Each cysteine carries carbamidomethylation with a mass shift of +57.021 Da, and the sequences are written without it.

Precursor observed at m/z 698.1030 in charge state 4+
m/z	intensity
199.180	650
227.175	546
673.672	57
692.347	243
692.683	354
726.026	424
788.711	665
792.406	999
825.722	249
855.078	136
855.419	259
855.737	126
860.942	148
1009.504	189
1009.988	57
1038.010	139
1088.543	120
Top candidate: LLAQGMTGPEAHPLSRPSQVEGEAASR
Est. probability: 90%
Mods: none | Molecular formula: C117H193N37O40S | Theoretical neutral mass: 2788.3926 Da | Mass error: -3.5 ppm | Intensity explained: 91% | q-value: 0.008 | Order taken from the database: A3-Q4, G5-M6, P9-A11, P13-R27
Peak annotations: 199.18 is a2 | 227.18 is b2 | 692.35 is y20+++ | 692.68 is y20+++ 13C | 726.03 is y21+++ | 788.71 is y23+++ | 792.41 is y15++ | 855.08 is y25+++ | 855.42 is y25+++ 13C | 860.94 is y16++ | 1009.50 is y19++ | 1038.01 is y20++ | 1088.54 is y21++

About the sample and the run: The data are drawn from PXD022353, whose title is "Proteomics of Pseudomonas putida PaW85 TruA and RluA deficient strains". Organism: Pseudomonas putida KT2440. Experimental condition: strain: PaW85 (KT2440 isogenic); material: whole cells; genotype: wild type; medium: M9 glucose + casamino acids; time: mid-log phase. Protein cleavage by trypsin. Note that the instrument was LTQ Orbitrap XL.